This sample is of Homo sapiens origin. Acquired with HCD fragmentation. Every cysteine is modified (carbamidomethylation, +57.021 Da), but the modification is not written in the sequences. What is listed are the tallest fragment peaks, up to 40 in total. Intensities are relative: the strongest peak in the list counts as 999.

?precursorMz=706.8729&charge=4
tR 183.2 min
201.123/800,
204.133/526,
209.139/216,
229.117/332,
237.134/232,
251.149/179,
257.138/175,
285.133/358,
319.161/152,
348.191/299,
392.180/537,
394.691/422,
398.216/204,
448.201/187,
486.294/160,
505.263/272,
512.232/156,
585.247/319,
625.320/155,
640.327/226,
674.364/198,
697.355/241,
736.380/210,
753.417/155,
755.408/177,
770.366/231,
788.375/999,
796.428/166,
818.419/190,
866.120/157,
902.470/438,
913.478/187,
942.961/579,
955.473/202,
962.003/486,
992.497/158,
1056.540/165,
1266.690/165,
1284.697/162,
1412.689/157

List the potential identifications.
1. DLYLIHFPVSVKPGEEVIPKDEN[Deamidated]GK: very strong

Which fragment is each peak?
{"a2": 201.123, "y2": 204.133, "b2": 229.117, "IH internal": 251.149, "HF-CO internal": 257.138, "HF internal": 285.133, "y3": 319.161, "b3": 392.180, "y7++": 394.691, "IHF internal": 398.216, "y4": 448.201, "b4": 505.263, "PGEEV internal": 512.232, "PKDEN[Deamidated] internal": 585.247, "PGEEVI internal": 625.320, "y20+++": 736.380, "b6": 755.408, "y7-H2O": 770.366, "y7": 788.375, "y23+++": 866.120, "b7": 902.470, "y17++": 913.478, "y18++": 962.003, "b11-H2O": 1266.690, "b11": 1284.697, "y13": 1412.689}

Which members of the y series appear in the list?
y2, y3, y4, y7, y13, y17, y18, y20 and y23.